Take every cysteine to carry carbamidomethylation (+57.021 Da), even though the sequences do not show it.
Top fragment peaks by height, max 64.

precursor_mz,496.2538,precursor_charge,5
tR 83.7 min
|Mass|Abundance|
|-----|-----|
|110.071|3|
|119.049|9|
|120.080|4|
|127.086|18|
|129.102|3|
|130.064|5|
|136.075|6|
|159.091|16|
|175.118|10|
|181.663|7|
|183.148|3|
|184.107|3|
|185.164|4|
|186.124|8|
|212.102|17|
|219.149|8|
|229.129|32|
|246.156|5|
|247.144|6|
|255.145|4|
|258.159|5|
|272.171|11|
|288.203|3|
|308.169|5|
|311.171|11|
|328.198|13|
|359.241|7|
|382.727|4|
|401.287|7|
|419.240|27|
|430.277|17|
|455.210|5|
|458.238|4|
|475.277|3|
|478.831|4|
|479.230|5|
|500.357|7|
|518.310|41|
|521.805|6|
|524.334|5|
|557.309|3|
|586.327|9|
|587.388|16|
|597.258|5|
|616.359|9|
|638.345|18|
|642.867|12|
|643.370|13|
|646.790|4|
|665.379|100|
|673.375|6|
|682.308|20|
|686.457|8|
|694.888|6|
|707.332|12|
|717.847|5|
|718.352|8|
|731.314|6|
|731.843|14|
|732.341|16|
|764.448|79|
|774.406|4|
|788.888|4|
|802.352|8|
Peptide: AVHLKDDGMHGSDVIQTGWALAR [probable]
Modifications: none
Molecular formula: C107H169N33O33S
Mass error: +1.8 ppm
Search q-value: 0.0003
From protein: Electron transfer flavoprotein subunit beta (etfB, P9WNG7)
Taxon: Mycobacterium tuberculosis
Assigned peaks: [(175.118, "y1"), (246.156, "y2"), (359.241, "y3"), (430.277, "y4"), (616.359, "y5"), (673.375, "y6"), (308.169, "b3"), (682.308, "b13^2"), (455.210, "b13^3"), (731.843, "b14^2"), (229.129, "y2-NH3"), (110.071, "H immonium"), (159.091, "W immonium"), (732.341, "b14^2 13C")]

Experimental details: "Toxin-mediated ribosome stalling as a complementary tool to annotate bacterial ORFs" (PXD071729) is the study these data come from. The sample was obtained from Mycobacterium tuberculosis H37Rv. Digestion was done with trypsin. Spectra from Orbitrap Eclipse.